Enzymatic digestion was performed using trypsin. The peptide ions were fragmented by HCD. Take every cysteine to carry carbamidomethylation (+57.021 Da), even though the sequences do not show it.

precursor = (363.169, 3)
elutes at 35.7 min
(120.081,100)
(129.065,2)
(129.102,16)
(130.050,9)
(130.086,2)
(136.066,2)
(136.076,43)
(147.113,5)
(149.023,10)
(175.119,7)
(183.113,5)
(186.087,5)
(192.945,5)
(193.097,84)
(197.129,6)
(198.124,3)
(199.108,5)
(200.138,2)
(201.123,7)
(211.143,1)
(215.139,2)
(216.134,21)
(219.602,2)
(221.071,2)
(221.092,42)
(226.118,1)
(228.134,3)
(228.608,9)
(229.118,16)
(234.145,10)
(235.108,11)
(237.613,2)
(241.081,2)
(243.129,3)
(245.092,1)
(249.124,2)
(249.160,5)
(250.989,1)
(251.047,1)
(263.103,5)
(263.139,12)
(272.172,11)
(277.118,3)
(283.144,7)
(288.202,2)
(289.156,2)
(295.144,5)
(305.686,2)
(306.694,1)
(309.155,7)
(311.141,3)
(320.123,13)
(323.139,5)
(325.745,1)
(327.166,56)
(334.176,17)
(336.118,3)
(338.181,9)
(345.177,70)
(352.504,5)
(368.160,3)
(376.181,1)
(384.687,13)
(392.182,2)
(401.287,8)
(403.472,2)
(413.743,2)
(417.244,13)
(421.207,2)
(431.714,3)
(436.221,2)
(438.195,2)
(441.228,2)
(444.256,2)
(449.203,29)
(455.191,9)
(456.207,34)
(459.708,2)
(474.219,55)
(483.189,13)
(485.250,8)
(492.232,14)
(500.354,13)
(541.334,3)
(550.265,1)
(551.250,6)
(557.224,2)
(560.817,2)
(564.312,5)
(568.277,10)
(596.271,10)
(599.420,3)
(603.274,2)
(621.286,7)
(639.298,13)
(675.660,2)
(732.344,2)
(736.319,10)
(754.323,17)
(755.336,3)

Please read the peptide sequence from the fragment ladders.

The neutral mass calculated from the precursor m/z 363.169 and charge 3+ is 1086.485 Da.

y-ion series, C-terminus onward, starting at 19.018 (water plus a proton):
y1 147.113: +128.095 = K
y2 234.145: +87.032 = S
y4 492.232: +258.087 = tentatively E + E
y5 639.298: +147.066 = F
y6 754.323: +115.025 = D
Interval from the last y ion to the full peptide (MH+): 333.17 = residues not identified by this step

b ions in order from the N-terminus, measured from a proton (1.007):
b2 221.092: +220.085 = a gap consistent with G + Y
b3 334.176: +113.084 = L/I
b4 449.203: +115.027 = D
b5 596.271: +147.068 = F

Together the steps give <gap 220.085>LDF<gap 258.087>SK, with each open stretch written as its mass. L is written for L/I.

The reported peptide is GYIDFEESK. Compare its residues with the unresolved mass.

- GY: calculated 220.085, observed 220.085
- EE: calculated 258.085, observed 258.087
The whole peptide comes to 1086.487 Da, against 1086.485 measured.

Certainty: high, 99%
Fragment assignments:
120.08 imm. F
193.10 a2
345.18 y3-H2O
474.22 y4-H2O
136.08 imm. Y
221.09 b2
449.20 b4
216.13 y2-H2O
754.32 y6
334.18 b3
129.10 y1-H2O
229.12 internal ID
492.23 y4
639.30 y5
235.11 internal DF-CO
736.32 y6-H2O
596.27 b5
568.28 a5
234.15 y2
621.29 y5-H2O
201.12 internal ID-CO
263.10 internal DF
147.11 y1
277.12 internal FE
392.18 internal YID
421.21 a4
130.09 y1-NH3
237.61 y4-H2O++
249.12 internal FE-CO